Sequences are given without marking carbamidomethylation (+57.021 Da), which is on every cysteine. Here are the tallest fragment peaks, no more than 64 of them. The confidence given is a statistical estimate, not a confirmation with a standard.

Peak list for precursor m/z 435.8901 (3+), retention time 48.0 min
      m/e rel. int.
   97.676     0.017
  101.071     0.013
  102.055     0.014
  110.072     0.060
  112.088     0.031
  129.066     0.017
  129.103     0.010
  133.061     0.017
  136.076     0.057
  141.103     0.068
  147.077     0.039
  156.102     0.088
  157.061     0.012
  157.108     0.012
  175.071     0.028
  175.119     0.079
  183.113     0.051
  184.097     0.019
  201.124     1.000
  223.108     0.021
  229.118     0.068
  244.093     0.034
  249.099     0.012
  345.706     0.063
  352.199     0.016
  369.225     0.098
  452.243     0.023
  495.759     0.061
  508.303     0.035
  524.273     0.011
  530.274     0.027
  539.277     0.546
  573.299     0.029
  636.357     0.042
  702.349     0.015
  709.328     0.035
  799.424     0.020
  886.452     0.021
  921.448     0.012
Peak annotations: {"immonium Q": 101.071, "immonium R-NH3": 112.088, "immonium Y": 136.076, "internal SS-CO": 147.077, "internal SS-H2O": 157.061, "y1-H2O": 157.108, "internal SS": 175.071, "y1": 175.119, "a2": 201.124, "b2": 229.118, "y3-NH3": 352.199, "y3": 369.225, "y7++": 452.243, "y8++": 495.759, "y4-NH3": 508.303, "y9-H2O++": 530.274, "y9++": 539.277, "y5-NH3": 636.357, "y6-NH3": 799.424, "y7-NH3": 886.452}
Sequence: DISSSYQRPPR
Estimated probability: 99%
Mods: none
Molecular formula: C55H88N18O19
Mass error: +0.9 ppm
Bonds covered: 5 of 10
Species: Leishmania tarentolae
Precursor neutral mass: 1304.648 Da

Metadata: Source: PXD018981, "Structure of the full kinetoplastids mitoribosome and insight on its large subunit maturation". Organisms in this study: Leishmania tarentolae and Trypanosoma cruzi cruzi. Enzyme: trypsin. Note that the data were acquired on Q Exactive with HCD fragmentation.